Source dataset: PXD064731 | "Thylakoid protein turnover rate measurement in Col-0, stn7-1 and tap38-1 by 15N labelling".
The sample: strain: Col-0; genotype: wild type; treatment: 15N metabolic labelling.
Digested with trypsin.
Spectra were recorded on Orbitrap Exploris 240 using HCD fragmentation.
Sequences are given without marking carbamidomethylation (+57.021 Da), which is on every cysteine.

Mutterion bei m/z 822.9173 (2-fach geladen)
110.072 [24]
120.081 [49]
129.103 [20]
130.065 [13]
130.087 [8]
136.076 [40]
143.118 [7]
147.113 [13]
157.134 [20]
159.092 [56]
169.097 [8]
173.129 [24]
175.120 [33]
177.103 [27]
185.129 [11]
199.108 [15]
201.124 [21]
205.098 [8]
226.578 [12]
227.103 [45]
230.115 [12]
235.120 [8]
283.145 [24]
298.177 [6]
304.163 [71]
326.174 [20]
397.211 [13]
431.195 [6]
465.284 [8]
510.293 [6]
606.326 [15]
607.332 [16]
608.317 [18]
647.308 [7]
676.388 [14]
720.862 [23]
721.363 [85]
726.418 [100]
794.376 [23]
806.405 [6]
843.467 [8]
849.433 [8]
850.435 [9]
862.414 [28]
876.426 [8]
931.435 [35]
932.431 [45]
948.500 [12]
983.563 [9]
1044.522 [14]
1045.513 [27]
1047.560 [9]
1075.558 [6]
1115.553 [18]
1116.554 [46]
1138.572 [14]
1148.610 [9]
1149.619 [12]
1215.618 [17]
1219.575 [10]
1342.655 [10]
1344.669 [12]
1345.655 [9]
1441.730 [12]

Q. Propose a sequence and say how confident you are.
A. GFPEVALHFVEDER (prob. 90%)

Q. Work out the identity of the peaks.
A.
- y2, 304.163
- immonium F, 120.081
- y7, 931.435
- y1, 175.120
- a2, 177.103
- immonium H, 110.072
- y6, 794.376
- y12^2+, 720.862
- internal PEV, 326.174
- y9, 1115.553
- y8, 1044.522
- internal PEVA, 397.211
- b2, 205.098
- y5, 647.308
- internal PEVAL, 510.293
- b4, 431.195

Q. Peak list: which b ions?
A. b2 and b4.